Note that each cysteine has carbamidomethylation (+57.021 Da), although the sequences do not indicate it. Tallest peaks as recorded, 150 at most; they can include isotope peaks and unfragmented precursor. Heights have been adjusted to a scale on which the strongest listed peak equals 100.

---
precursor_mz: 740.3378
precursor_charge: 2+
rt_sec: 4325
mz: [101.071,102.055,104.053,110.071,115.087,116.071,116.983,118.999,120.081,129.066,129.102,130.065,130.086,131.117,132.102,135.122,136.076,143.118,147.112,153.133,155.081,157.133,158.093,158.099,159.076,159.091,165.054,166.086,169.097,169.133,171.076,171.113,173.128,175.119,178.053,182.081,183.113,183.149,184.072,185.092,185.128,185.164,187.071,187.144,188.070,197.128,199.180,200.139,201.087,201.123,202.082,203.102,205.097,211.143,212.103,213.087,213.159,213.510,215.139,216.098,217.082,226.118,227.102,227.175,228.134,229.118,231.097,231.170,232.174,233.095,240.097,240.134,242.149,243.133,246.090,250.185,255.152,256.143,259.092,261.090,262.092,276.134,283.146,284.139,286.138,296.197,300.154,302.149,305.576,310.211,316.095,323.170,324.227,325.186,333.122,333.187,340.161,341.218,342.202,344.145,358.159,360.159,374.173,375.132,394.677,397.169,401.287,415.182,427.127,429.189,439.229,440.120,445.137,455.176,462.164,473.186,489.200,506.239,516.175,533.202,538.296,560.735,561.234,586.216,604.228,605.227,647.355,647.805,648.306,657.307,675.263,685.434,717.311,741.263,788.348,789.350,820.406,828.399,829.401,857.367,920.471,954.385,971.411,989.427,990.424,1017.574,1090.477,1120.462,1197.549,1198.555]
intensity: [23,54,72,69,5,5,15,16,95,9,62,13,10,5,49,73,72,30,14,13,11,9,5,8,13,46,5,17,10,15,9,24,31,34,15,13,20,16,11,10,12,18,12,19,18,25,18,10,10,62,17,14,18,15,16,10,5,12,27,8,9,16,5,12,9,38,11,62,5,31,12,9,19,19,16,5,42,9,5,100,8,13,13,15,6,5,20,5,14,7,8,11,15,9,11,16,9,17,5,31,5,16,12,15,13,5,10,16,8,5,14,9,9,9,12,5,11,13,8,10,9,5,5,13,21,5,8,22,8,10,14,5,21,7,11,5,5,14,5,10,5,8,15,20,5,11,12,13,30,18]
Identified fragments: 132.102 y1 +I, 231.170 y2 +V, 261.090 b2 +ME, 374.173 b3 +I, 489.200 b4 +D, 604.228 b5 +D, 717.311 b6 +L, 788.348 b7 +A, 989.427 b9 +SN, 1120.462 b10 +M, 213.159 y2-H2O, 342.202 y3-H2O, 586.216 b5-H2O, 857.367 b8-H2O, 971.411 b9-H2O, 233.095 a2, 300.154 internal DLA, 333.122 internal SNM, 344.145 internal IDD, 358.159 internal EID, 360.159 internal MEV, 375.132 internal NME, 415.182 internal DDLA, 462.164 internal SNME, 473.186 internal EIDD, 102.055 immonium E, 104.053 immonium M, 232.174 y2 iso1, 262.092 b2 iso1, 605.227 b5 iso1, 789.350 b7 iso1, 990.424 b9 iso1
Assignment: MEIDDLASNMEVI (prob. 99%)
Formula: C61H102N14O24S2 | Theoretical neutral mass: 1478.6633 Da | Explained intensity: 26% | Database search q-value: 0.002 | Source protein: Myosin-1 (Myh1, Q5SX40) | Taxon: Mus musculus | Termini: one end was not made by the enzyme | Order taken from the database: M1-E2, S8-N9

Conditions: Source organism: Mus musculus. The sample: treatment: pulsed SILAC heavy lysine diet. Protease: trypsin. Frag. method: HCD.